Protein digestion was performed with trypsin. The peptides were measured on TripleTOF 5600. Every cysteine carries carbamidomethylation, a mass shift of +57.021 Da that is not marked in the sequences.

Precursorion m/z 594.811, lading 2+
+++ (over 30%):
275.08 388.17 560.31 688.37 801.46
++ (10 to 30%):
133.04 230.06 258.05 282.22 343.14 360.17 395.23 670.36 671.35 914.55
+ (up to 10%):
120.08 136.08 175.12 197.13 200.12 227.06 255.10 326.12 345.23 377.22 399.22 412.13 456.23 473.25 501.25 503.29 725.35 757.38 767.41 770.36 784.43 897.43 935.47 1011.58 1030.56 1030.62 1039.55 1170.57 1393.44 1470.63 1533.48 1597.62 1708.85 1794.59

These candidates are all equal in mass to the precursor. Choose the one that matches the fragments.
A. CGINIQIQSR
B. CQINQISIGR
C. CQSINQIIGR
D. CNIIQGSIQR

Choice D, CNIIQGSIQR. The matched b and y ions number 2 for A, 2 for B, 2 for C and 9 for D.

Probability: 99%
Identified fragments: a1 at 133.04, y1 at 175.12, b2-NH3 at 258.05, b2 at 275.08, a3 at 360.17, b3 at 388.17, b4 at 501.25, y4 at 503.29, y5 at 560.31, y6-H2O at 670.36, y6-NH3 at 671.35, y6 at 688.37, y7-NH3 at 784.43, y7 at 801.46, y8 at 914.55, y9-NH3 at 1011.58